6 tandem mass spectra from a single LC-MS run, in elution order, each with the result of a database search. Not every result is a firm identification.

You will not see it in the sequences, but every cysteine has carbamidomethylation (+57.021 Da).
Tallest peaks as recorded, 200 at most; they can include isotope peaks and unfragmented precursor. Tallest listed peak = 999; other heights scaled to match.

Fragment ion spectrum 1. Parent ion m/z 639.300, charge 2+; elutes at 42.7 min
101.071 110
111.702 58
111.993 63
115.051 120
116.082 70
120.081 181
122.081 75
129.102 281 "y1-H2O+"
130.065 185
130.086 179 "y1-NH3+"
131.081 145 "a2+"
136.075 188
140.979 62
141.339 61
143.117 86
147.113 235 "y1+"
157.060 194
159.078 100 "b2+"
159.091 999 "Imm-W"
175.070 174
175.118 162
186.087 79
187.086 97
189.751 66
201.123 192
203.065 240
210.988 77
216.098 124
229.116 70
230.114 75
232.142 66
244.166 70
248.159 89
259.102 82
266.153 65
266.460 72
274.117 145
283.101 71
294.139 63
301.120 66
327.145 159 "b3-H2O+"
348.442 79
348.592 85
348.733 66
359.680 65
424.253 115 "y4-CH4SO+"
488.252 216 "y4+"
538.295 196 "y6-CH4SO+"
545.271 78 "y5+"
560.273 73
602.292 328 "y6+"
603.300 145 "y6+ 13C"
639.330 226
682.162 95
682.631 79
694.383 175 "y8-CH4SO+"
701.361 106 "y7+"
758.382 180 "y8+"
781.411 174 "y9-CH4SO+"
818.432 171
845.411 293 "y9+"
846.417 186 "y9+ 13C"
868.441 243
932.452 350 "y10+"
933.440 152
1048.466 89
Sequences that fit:
#1 ASWSSGVGGPPM[+15.9949]K at M+1 (prob. 80%)

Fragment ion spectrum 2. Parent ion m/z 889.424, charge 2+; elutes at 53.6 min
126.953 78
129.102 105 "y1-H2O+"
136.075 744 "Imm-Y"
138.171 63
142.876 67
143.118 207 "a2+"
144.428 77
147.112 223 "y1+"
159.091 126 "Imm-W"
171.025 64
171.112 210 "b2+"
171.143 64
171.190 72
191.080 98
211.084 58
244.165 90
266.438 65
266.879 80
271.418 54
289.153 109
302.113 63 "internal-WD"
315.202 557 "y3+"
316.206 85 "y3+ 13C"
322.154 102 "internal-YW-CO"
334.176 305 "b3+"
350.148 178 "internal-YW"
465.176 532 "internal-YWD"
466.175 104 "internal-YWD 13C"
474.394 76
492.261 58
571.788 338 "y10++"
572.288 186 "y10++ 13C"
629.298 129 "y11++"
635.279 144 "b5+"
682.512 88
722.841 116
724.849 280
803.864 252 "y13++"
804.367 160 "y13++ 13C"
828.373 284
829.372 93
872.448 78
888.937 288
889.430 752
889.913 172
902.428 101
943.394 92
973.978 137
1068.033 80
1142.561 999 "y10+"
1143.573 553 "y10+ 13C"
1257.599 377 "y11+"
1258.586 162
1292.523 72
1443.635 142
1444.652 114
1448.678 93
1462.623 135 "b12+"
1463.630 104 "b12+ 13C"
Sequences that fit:
#1 AVYWDPETQKEDPAK at M+1 (prob. 85%)

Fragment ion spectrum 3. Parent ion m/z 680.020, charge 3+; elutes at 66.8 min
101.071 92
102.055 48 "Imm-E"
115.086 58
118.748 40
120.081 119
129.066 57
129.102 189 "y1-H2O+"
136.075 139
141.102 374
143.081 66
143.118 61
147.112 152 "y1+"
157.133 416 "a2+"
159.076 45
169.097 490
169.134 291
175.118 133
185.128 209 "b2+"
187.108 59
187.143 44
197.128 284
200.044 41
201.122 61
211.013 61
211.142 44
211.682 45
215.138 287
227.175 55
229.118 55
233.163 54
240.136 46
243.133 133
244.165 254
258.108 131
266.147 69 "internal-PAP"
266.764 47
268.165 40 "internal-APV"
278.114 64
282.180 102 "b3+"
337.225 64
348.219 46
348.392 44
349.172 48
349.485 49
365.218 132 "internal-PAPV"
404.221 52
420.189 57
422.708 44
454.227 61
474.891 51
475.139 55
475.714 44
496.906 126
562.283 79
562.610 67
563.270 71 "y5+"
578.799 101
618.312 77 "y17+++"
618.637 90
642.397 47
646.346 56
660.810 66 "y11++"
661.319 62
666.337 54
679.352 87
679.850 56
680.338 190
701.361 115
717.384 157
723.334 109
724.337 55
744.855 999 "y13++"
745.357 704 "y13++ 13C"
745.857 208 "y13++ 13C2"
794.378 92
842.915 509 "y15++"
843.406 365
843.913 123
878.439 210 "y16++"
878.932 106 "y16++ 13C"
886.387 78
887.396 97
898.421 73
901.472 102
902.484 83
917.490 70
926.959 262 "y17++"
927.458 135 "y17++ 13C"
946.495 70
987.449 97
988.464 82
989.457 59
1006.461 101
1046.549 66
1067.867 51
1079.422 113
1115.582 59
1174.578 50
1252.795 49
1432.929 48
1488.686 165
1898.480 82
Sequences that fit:
#1 ALPAPVPAIKEEEEESAEK at M+1 (prob. 99%)

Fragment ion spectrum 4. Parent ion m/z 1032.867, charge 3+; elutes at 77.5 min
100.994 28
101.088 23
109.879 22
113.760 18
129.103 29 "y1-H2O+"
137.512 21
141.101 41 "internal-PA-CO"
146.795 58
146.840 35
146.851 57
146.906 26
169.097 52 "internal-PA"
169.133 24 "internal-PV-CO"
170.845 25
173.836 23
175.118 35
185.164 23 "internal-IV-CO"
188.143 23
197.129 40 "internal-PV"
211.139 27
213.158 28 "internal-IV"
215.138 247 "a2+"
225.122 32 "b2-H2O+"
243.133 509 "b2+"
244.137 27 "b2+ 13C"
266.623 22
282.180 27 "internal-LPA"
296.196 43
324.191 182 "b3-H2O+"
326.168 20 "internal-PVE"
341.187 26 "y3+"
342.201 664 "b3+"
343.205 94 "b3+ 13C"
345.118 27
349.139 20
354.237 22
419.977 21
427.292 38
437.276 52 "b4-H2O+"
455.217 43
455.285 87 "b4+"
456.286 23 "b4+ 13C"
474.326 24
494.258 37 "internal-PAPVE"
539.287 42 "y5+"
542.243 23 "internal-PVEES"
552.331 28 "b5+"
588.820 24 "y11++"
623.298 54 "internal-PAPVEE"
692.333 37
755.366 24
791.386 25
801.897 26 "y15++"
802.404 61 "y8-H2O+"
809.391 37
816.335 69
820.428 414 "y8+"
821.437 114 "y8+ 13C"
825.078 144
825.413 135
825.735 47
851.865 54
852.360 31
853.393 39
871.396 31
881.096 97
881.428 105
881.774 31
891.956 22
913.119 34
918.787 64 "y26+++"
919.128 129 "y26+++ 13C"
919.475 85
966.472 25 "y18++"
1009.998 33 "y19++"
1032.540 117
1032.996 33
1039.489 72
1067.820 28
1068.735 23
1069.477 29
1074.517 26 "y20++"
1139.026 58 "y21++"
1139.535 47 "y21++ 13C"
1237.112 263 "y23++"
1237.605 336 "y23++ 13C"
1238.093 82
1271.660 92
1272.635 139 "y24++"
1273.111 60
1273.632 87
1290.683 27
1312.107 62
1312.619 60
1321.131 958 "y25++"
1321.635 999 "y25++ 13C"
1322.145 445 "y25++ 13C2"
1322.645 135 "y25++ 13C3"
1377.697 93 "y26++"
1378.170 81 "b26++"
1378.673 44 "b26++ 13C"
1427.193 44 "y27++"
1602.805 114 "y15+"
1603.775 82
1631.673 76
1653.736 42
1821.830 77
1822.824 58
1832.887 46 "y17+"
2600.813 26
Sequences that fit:
#1 EIVLPAPVEESVTEPEAEKEVPPSPTHGK at M+1 (prob. 99%)

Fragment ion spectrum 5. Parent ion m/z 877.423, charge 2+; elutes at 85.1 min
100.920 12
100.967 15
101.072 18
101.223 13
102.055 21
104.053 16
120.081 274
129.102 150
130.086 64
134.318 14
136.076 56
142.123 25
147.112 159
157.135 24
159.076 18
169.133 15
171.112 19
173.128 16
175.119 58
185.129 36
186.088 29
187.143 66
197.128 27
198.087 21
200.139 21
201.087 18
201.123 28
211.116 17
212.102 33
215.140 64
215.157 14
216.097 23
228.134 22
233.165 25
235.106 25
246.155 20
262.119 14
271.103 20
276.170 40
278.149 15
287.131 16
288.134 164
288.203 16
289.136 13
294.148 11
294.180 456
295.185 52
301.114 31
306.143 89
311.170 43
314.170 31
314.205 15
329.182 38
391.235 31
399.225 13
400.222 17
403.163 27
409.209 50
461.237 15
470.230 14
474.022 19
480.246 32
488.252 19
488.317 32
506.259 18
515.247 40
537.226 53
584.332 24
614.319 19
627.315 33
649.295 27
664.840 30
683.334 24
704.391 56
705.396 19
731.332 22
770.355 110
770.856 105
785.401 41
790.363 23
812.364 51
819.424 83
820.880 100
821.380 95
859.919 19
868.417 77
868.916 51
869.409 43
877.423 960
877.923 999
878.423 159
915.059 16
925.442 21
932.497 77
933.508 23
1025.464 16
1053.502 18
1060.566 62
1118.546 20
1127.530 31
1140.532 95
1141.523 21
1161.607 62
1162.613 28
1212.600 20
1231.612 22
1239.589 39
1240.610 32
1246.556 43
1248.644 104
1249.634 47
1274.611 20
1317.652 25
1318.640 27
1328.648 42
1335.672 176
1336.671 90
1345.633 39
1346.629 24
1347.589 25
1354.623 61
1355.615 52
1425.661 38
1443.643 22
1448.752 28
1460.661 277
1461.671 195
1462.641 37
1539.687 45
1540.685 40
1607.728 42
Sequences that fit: no confident match

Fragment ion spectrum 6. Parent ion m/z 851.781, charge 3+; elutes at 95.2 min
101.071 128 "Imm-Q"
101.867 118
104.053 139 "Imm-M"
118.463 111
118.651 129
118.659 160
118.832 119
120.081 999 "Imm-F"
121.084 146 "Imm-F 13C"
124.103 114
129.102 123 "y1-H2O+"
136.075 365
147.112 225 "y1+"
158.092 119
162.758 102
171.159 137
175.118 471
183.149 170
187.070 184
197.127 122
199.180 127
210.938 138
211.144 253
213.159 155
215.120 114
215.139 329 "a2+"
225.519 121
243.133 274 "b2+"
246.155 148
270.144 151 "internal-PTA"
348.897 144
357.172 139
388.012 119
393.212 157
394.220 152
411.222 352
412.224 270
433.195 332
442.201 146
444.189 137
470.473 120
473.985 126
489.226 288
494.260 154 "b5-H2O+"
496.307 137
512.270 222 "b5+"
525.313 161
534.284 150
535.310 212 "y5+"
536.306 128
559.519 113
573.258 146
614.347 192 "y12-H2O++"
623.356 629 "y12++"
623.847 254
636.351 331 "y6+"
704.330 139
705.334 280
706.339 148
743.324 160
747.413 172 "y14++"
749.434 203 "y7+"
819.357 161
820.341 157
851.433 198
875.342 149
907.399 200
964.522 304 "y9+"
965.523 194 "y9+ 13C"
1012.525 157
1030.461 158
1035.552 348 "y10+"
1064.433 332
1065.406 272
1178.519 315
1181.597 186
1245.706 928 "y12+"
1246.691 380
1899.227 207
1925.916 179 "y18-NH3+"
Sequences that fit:
#1 ELPTAPSM[+15.9949]QSTFPLASQLTSTLSK at M+2 (prob. 85%)

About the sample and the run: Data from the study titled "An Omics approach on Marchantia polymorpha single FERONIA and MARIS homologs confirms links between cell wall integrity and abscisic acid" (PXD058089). The sample analysed here came from Marchantia polymorpha. Recorded for this sample: run type: fraction series; material: thallus with rhizoids; pooled conditions: Tak-1, Tak-2, Mpfer-1, Mpmri-1; extract: strong cation exchange fractionation; fraction: SCX fraction 6. Cleaved with trypsin. Instrument used: Q Exactive Plus. Fragmentation used: HCD.